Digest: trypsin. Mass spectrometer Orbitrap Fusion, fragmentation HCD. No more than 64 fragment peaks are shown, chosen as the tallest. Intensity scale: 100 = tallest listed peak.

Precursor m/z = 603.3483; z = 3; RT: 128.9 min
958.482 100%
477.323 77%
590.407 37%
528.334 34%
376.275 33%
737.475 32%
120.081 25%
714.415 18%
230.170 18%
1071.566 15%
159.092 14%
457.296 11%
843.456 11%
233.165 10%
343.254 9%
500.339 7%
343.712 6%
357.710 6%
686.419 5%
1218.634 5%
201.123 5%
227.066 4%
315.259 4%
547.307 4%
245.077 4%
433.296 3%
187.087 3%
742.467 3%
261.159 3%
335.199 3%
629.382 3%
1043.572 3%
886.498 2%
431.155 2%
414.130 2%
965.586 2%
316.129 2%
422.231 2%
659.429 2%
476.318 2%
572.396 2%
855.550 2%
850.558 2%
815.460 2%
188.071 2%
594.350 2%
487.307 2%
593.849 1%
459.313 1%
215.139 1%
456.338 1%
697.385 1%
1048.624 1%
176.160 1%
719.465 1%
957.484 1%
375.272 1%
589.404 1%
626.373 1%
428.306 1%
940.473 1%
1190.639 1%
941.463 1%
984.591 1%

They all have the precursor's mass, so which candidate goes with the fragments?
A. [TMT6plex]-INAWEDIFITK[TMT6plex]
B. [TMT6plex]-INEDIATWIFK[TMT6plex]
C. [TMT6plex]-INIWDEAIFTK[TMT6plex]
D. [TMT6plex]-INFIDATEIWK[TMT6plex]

Choice A ([TMT6plex]-INAWEDIFITK[TMT6plex]). Count the b and y ions that match: 14 for A, 3 for B, 6 for C and 3 for D.

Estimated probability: 0.99
Peak labels: 120.081 [immonium F], 159.092 [immonium W], 215.139 [int. IT], 227.066 [int. ED-H2O], 230.170 [whole tag], 233.165 [int. IF-CO], 245.077 [int. ED], 261.159 [int. IF], 315.259 [a1], 316.129 [int. WE], 343.254 [b1], 376.275 [y1], 431.155 [int. WED], 457.296 [b2], 459.313 [y2-H2O], 477.323 [y2], 500.339 [a3], 528.334 [b3], 572.396 [y3-H2O], 590.407 [y3], 686.419 [a4], 697.385 [b4-NH3], 714.415 [b4], 719.465 [y4-H2O], 737.475 [y4], 815.460 [a5], 843.456 [b5], 850.558 [y5], 940.473 [b6-H2O], 941.463 [b6-NH3], 958.482 [b6], 965.586 [y6], 1043.572 [a7], 1071.566 [b7], 1190.639 [a8], 1218.634 [b8]